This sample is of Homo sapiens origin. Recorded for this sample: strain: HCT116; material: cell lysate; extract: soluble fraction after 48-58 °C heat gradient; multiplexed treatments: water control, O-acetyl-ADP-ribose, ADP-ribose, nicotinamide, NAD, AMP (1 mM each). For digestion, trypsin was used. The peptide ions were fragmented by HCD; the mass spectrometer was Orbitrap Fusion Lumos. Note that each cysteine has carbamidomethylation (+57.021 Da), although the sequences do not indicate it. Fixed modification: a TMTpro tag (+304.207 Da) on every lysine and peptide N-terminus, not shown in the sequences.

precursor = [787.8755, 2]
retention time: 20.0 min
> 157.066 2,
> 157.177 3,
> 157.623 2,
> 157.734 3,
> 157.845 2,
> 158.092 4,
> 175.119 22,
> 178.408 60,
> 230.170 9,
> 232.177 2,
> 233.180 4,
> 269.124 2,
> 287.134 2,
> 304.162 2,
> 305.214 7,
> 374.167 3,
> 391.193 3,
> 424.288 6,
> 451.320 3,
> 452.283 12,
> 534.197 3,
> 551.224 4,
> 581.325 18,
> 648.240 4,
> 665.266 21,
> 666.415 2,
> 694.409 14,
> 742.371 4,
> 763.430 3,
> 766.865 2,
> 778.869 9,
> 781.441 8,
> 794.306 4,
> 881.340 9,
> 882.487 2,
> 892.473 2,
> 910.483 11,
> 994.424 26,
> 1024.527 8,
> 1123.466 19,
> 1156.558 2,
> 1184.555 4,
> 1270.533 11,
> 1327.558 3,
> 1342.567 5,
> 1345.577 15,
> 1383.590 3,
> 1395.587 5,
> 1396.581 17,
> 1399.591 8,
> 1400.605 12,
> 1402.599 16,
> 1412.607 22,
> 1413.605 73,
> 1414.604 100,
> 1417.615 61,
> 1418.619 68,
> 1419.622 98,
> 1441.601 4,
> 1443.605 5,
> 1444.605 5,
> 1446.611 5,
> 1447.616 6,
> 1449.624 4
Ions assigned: 175.12 -> y1 | 304.16 -> y2 | 391.19 -> y3 | 551.22 -> y4 | 665.27 -> y5 | 794.31 -> y6 | 881.34 -> y7 | 994.42 -> y8 | 1123.47 -> y9 | 452.28 -> b1 | 581.33 -> b2 | 694.41 -> b3 | 781.44 -> b4 | 910.48 -> b5 | 1024.53 -> b6 | 1184.56 -> b7 | 158.09 -> y1-NH3 | 287.13 -> y2-NH3 | 374.17 -> y3-NH3 | 534.20 -> y4-NH3 | 648.24 -> y5-NH3 | 763.43 -> b4-H2O | 892.47 -> b5-H2O | 424.29 -> a1 | 666.42 -> a3 | 882.49 -> a5 | 1156.56 -> a7 | 778.87 -> precursor-H2O²⁺ | 305.21 -> whole tag
Potential peptides:
1) FELSENCSER (almost certain)
Chemical formula: C59[13C]7H104N16[15N]2O24S; Precursor error: -0.2 ppm; Intensity explained: 27%; Protein: Dynactin subunit 1 (DCTN1, Q14203); Taxon: Homo sapiens; Measured neutral mass: 1573.736 Da; Stretches of unproven order: none